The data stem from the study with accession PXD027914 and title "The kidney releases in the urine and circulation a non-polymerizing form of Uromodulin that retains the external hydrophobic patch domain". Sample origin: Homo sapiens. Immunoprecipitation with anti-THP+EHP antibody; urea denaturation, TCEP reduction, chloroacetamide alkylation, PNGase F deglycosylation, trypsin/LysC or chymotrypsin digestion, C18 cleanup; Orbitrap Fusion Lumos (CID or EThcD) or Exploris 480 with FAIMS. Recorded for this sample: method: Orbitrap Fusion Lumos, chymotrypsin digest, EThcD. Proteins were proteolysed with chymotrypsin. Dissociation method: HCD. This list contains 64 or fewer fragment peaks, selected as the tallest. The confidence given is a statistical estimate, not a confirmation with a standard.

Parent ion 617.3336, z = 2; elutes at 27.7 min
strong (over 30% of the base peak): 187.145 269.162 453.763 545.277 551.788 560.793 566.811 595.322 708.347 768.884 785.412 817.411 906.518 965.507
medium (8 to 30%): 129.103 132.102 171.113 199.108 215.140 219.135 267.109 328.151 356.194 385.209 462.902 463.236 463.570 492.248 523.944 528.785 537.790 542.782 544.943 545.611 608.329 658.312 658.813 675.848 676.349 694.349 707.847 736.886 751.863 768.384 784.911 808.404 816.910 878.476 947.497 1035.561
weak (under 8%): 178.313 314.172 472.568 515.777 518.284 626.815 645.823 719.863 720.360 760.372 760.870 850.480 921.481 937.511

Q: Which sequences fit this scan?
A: TPEPRPSLSHL, very high

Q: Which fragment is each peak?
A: 132.102 is y1 +L; 269.162 is y2 +H; 356.194 is y3 +S; 906.518 is y8; 453.763 is y8^2; 1035.561 is y9 +E; 518.284 is y9^2; 566.811 is y10^2 +P; 199.108 is b2 +TP; 328.151 is b3 +E; 878.476 is b8; 965.507 is b9 +S; 551.788 is b10^2 +H; 947.497 is b9-H2O; 542.782 is b10-H2O^2; 171.113 is a2; 850.480 is a8; 937.511 is a9; 608.329 is parent-H2O^2; 385.209 is internal PSLS

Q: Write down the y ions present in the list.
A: y1, y2, y3, y8, y9 and y10.